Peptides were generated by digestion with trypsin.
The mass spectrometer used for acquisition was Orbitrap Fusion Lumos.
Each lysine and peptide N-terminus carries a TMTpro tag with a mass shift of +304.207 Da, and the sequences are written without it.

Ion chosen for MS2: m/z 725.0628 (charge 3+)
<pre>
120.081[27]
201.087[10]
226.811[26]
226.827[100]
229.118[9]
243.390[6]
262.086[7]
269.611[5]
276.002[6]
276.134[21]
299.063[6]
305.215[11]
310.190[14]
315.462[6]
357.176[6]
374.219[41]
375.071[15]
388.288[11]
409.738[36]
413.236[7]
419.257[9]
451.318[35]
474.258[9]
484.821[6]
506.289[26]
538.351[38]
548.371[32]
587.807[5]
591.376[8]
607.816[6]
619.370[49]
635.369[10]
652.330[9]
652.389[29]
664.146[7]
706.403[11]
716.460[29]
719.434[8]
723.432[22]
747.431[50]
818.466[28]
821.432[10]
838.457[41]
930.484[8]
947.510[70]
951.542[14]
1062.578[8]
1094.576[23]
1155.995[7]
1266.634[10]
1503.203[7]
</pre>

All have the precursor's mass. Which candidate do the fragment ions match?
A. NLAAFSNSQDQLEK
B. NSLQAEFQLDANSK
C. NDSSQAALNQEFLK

B, namely NSLQAEFQLDANSK.

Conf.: very strong
Fragment annotation: 120.08 [F immonium] | 201.09 [internal AE] | 229.12 [internal LD] | 276.13 [internal FQ] | 305.22 [cleaved tag] | 357.18 [internal QLD] | 419.26 [b1] | 451.32 [y1] | 506.29 [b2] | 538.35 [y2] | 591.38 [a3] | 619.37 [b3] | 635.37 [y3-NH3] | 652.39 [y3] | 706.40 [y4-NH3] | 719.43 [a4] | 723.43 [y4] | 747.43 [b4] | 818.47 [b5] | 821.43 [y5-NH3] | 838.46 [y5] | 930.48 [b6-NH3] | 947.51 [b6] | 951.54 [y6] | 1062.58 [y7-NH3] | 1094.58 [b7]